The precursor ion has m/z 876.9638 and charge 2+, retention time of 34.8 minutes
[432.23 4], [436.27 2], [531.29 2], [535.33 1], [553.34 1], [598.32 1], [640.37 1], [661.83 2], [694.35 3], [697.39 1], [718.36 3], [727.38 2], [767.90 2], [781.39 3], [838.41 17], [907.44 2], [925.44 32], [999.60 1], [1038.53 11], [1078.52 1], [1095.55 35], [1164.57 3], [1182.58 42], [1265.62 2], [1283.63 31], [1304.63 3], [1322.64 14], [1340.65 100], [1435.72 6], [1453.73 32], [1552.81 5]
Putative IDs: {"VTVLGTSGLSGSYVEQR": "99%"}
PTMs: none
Formula: C75H125N21O27
Monoisotopic mass: 1751.9054 Da
Bonds covered: 12 of 16
Neutral mass: 1751.913 Da
Stretches of unproven order: V1-T2, V14-R17
Ions assigned: 531.29 [y4], 553.34 [b6-H2O], 640.37 [b7-H2O], 661.83 [y13-H2O^2], 694.35 [y5], 697.39 [b8-H2O], 718.36 [y14-H2O^2], 727.38 [y14^2], 767.90 [y15-H2O^2], 781.39 [y6], 838.41 [y7], 907.44 [y8-H2O], 925.44 [y8], 1038.53 [y9], 1078.52 [y10-NH3], 1095.55 [y10], 1164.57 [y11-H2O], 1182.58 [y11], 1265.62 [y12-H2O], 1283.63 [y12], 1322.64 [y13-H2O], 1340.65 [y13], 1435.72 [y14-H2O], 1453.73 [y14], 1552.81 [y15]

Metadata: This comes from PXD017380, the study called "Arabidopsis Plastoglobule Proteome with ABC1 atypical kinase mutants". The sample comes from Arabidopsis thaliana. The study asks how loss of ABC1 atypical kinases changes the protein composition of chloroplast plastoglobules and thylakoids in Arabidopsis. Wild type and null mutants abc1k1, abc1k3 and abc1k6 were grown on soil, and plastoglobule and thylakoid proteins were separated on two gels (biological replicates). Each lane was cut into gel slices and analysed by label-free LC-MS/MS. Conditions of this sample: strain: Col-0; time: 2.5 weeks growth; medium: soil, 16 hour photoperiod. Peptides were produced with trypsin as the protease. Instrument = Q Exactive.